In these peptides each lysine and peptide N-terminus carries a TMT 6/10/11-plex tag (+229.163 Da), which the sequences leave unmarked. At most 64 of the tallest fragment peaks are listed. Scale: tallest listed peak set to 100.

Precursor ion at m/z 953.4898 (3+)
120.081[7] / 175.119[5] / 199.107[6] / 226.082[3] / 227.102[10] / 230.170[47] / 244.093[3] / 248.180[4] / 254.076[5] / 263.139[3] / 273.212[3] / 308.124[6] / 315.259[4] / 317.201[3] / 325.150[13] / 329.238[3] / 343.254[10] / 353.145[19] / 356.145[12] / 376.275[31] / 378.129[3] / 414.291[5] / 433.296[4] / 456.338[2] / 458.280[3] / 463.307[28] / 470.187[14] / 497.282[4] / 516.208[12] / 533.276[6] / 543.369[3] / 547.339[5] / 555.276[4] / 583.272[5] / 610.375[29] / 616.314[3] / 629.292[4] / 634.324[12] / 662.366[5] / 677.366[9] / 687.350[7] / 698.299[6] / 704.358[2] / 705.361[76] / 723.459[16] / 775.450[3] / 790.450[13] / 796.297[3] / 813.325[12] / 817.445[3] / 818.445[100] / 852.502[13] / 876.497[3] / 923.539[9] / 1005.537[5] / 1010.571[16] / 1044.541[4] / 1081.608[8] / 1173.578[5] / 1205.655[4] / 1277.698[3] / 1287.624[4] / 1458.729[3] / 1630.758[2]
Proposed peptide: SSETAIPEENIDDFASAELFSK
Reliability: 0.90
Modifications: only the fixed ones
Formula: C120[13C]8H198N26[15N]2O45
Calculated monoisotopic mass: 2857.4275 Da
Mass error: +7.0 ppm
Protein: Insulin receptor substrate 1 (chico, Q9XTN2)
Protein positions: 379-400
Organism: Drosophila melanogaster
Observed mass: 2857.448 Da
Residues the ladder does not order: S2-E3, P7-E8
Peak identities: y(1) at 376.275 | y(2) at 463.307 | y(3) at 610.375 | y(4) at 723.459 | y(5) at 852.502 | y(6) at 923.539 | y(7) at 1010.571 | y(8) at 1081.608 | y(11) at 1458.729 | b(1) at 317.201 | b(3) at 533.276 | b(4) at 634.324 | b(5) at 705.361 | b(6) at 818.445 | b(8) at 1044.541 | b(9) at 1173.578 | b(10) at 1287.624 | b(13) at 1630.758 | b(4)-H2O at 616.314 | b(5)-H2O at 687.350 | a(5) at 677.366 | a(6) at 790.450 | int PE-CO at 199.107 | int EN-H2O at 226.082 | int PE at 227.102 | int EN at 244.093 | int PEE at 356.145 | int DDF at 378.129 | int PEEN at 470.187 | int PEENI at 583.272 | int PEENID at 698.299 | imm. F at 120.081 | tag ion at 230.170

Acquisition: The sample originates from Drosophila melanogaster. Conditions of this sample: run type: fraction series; strain: w1118; material: thorax (skeletal muscle), male; mixed conditions: age 1 week and 8 weeks; fraction: 6. Protein cleavage by trypsin. Instrument: Orbitrap Fusion, HCD.